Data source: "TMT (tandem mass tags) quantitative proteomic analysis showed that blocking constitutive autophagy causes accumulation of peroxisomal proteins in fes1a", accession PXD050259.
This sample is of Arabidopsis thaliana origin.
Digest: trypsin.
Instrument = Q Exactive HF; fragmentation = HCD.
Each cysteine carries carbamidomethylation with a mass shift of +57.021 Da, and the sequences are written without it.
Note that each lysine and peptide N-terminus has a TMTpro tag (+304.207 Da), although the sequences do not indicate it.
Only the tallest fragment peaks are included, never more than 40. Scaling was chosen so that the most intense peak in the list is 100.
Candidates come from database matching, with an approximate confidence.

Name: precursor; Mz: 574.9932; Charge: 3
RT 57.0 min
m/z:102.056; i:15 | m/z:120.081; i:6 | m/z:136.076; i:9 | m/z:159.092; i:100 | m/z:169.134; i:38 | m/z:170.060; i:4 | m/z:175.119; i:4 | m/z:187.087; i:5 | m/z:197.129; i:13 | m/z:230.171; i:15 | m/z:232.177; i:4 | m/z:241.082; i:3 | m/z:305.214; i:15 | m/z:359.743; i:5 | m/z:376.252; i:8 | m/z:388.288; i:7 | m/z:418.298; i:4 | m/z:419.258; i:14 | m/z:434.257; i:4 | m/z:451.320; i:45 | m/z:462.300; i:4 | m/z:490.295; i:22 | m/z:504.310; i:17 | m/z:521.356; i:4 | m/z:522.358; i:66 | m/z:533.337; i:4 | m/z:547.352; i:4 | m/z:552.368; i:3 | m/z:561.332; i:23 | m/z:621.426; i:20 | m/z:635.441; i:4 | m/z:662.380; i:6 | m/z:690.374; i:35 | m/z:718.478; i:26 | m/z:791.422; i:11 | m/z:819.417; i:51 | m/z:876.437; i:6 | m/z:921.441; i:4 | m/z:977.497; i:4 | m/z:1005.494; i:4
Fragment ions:
m/z 159.092: immonium W
m/z 522.358: y2
m/z 819.417: b5
m/z 451.320: y1
m/z 169.134: int(PV-28)
m/z 690.374: b4
m/z 718.478: y4
m/z 561.332: b3
m/z 490.295: b2
m/z 621.426: y3
m/z 305.214: whole tag
m/z 102.056: immonium E
m/z 419.258: b1
m/z 197.129: int(PV)
m/z 791.422: a5
m/z 662.380: a4
m/z 359.743: y4^2+
m/z 462.300: a2
m/z 533.337: a3
m/z 977.497: a6
m/z 1005.494: b6
Leading candidate: NAAEEWPVAK
Confidence: confident, 99%
Alternatives: none close
Elemental formula: C66[13C]14H125N15[15N]4O22
Mass error: -1.2 ppm
Explained intensity: 82%
Cleavages seen: 9 of 9
Measured neutral mass: 1721.958 Da
Order not fixed by the main ion series: none